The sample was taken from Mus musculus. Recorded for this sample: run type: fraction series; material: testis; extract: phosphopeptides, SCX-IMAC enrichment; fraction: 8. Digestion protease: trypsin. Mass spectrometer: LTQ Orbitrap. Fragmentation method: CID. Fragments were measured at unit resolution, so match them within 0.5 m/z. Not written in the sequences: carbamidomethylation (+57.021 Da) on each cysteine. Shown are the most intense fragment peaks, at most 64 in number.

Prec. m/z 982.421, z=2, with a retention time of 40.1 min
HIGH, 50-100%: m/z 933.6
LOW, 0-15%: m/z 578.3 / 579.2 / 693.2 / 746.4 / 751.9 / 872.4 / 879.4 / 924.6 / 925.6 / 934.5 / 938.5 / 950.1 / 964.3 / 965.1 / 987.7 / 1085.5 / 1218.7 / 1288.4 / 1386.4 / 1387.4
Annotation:
m/z 578.3: y6+
m/z 579.2: y6+ M+1
m/z 746.4: b6+
m/z 872.4: b8-H3PO4+
m/z 879.4: y9+
m/z 933.6: precursor-H3PO4++
m/z 1085.5: b9+
m/z 1386.4: b12+
m/z 1387.4: b12+ M+1
Proposed sequence: SFEILRGS[+79.9663]DGEDSASGEK [strong]
Modifications: phosphorylation on S8 | Chemical formula: C77H123N22O36P | Share of listed intensity explained: 77% | Cleavages seen: 3 of 17 | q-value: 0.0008 | Protein: Separin (Espl1, P60330) | Protein positions: 1497-1514 | Residues whose order the peaks leave open: S1-R6, G7-D9, G10-D12, S13-K18